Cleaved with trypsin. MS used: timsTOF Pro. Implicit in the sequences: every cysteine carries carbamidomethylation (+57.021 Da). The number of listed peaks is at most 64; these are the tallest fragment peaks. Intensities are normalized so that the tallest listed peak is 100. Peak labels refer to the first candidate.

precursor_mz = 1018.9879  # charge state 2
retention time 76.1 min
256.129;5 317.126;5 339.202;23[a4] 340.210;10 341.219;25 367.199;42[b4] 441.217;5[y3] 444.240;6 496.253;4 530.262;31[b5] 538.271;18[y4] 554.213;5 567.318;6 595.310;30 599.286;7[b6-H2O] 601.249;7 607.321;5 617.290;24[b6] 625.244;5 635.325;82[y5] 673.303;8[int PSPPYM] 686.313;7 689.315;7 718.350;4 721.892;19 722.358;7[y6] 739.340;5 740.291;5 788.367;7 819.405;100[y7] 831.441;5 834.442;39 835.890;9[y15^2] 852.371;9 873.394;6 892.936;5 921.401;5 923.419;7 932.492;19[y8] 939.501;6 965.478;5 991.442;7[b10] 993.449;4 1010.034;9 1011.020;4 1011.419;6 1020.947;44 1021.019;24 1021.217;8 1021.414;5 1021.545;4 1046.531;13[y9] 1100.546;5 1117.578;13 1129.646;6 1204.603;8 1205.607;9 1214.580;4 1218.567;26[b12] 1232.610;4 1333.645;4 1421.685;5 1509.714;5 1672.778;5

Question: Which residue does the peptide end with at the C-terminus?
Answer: Lysine, written K.

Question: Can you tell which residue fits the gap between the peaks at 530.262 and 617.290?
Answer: Between the peaks lies a gap of 87.028, matching serine (S), for which the residue mass is 87.032.

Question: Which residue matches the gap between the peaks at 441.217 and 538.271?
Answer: It works out to 97.054, which fits proline (P) (residue mass 97.053).

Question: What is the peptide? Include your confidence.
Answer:
1. [Gln->pyro-Glu]-QAAIYSATDSNLPSPPYMK - 99%